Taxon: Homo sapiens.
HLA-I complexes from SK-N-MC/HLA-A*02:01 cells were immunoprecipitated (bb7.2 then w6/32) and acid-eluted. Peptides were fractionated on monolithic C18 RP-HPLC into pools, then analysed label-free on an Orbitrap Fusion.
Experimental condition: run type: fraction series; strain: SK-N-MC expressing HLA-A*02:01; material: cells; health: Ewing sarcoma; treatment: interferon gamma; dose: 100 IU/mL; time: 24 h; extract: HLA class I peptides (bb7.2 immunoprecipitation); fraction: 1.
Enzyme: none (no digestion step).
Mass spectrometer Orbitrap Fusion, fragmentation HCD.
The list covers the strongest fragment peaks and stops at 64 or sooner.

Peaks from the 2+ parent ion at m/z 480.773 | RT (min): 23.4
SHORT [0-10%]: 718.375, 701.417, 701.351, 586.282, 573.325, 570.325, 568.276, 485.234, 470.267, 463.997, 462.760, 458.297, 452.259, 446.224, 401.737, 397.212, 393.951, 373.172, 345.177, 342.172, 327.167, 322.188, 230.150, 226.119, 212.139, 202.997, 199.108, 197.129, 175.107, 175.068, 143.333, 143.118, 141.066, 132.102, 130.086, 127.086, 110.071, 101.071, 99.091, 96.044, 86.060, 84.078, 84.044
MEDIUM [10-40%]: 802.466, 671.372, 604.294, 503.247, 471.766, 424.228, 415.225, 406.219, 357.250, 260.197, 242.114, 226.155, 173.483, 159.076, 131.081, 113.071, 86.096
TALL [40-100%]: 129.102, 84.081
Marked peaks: 132.102 -> y1, 260.197 -> y2, 357.250 -> y3, 458.297 -> y4, 573.325 -> y5, 701.417 -> y6, 802.466 -> y7, 401.737 -> y7++, 452.259 -> y8++, 159.076 -> b2, 503.247 -> b5, 604.294 -> b6, 701.351 -> b7, 415.225 -> b8++, 141.066 -> b2-H2O, 242.114 -> b3-H2O, 485.234 -> b5-H2O, 586.282 -> b6-H2O, 342.172 -> b7-H2O++, 406.219 -> b8-H2O++, 131.081 -> a2, 471.766 -> parent-H2O++, 199.108 -> internal TP, 212.139 -> internal TK-H2O, 226.155 -> internal PK, 230.150 -> internal TK, 327.167 -> internal TKD-H2O, 345.177 -> internal TKD, 446.224 -> internal TTKD, 84.081 -> imm K-NH3, 86.096 -> imm L/I
Hits:
#1 GTTKDTPKL (confident, 99%)
Mods: none | Calculated mass: 959.5288 Da | Explained intensity: 58% | Bond coverage: 8 of 8 | Neutral mass: 959.531 Da | Order taken from the database: none